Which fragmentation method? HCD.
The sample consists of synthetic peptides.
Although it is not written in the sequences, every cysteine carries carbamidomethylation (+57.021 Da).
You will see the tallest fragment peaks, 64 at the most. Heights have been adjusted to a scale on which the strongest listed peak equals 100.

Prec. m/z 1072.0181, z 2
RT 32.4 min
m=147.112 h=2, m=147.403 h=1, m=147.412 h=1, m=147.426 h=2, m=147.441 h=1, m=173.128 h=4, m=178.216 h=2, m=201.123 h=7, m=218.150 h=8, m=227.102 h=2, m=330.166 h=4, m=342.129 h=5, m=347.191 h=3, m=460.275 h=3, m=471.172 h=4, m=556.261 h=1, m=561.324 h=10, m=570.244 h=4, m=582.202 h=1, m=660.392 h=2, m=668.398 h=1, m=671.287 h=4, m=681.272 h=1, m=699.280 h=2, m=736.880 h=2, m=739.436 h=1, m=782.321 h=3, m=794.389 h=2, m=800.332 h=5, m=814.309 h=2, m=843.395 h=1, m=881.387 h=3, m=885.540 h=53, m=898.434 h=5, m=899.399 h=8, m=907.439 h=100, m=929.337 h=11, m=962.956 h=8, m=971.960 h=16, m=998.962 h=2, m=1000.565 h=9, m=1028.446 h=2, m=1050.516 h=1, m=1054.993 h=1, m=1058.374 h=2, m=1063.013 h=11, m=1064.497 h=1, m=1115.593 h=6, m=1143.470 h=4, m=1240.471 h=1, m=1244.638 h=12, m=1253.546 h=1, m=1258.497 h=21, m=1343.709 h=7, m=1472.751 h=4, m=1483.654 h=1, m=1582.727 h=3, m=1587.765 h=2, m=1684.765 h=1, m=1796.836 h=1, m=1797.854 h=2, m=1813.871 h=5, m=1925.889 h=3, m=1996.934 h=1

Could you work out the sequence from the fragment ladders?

Taking the precursor at m/z 1072.0181 with its charge of 2+, we get a neutral mass of 2142.022 Da.

y series (read from the C-terminus; start 19.018, water plus a proton):
y1 147.112: +128.094 = K
y2 218.150: +71.038 = A
y3 347.191: +129.041 = E
y4 460.275: +113.084 = L/I
y5 561.324: +101.049 = T
y6 660.392: +99.068 = V
y8 885.540: +225.148 = a gap that fits K + P (order open)
y9 1000.565: +115.025 = D
y10 1115.593: +115.028 = D
y11 1244.638: +129.045 = E
y12 1343.709: +99.071 = V
y13 1472.751: +129.042 = E
y14 1587.765: +115.014 = D
y16 1813.871: +226.106 = a gap that fits E + P (order open)
MH+ - last y ion: 329.16 = a gap (residues unknown)

Reading the b ions from the N-terminus, with a proton (1.007) as the start:
b2 201.123: +200.116 = a gap that fits L/I + S, or T + V (order open)
b3 330.166: +129.043 = E
b5 556.261: +226.095 = a gap that fits E + P (order open)
b6 671.287: +115.026 = D
b7 800.332: +129.045 = E
b8 899.399: +99.067 = V
b9 1028.446: +129.047 = E
b10 1143.470: +115.024 = D
b11 1258.497: +115.027 = D
b13 1483.654: +225.157 = a gap that fits K + P (order open)
b14 1582.727: +99.073 = V
b? 1925.889: +343.162 = a gap (residues unknown)
b? 1996.934: +71.045 = A
From the last b ion to the whole peptide (MH+, less water): 128.08 = K

So far the sequence reads <gap 200.116>E<gap 226.095>DEVEDD<gap 225.157>VTLEAK, with masses in place of the unread parts. Any L could be I.

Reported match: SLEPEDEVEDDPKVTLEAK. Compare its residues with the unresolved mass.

The gap of 200.116 is SL, calculated 200.116.
The gap of 226.095 is PE, calculated 226.095.
The gap of 225.157 is PK, calculated 225.148.
Total: 2142.022 Da calculated, 2142.022 Da from the precursor.

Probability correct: 0.99
Labelled peaks: 147.112 (y1), 173.128 (a2), 201.123 (b2), 218.150 (y2), 227.102 (int. EP), 330.166 (b3), 342.129 (int. PED), 347.191 (y3), 460.275 (y4), 471.172 (int. EPED), 556.261 (b5), 561.324 (y5), 570.244 (int. PEDEV), 660.392 (y6), 668.398 (int. PKVTLE), 671.287 (b6), 699.280 (int. PEDEVE), 736.880 (y13++), 782.321 (b7-H2O), 794.389 (y14++), 800.332 (b7), 881.387 (b8-H2O), 885.540 (y8), 898.434 (y16-H2O++), 899.399 (b8), 907.439 (y16++), 962.956 (y17-H2O++), 971.960 (y17++), 998.962 (b18++), 1000.565 (y9), 1028.446 (b9), 1063.013 (precursor-H2O++), 1115.593 (y10), 1143.470 (b10), 1244.638 (y11), 1258.497 (b11), 1343.709 (y12), 1472.751 (y13), 1483.654 (b13), 1582.727 (b14), 1587.765 (y14), 1796.836 (b16), 1797.854 (b16 iso1), 1813.871 (y16), 1925.889 (b17), 1996.934 (b18)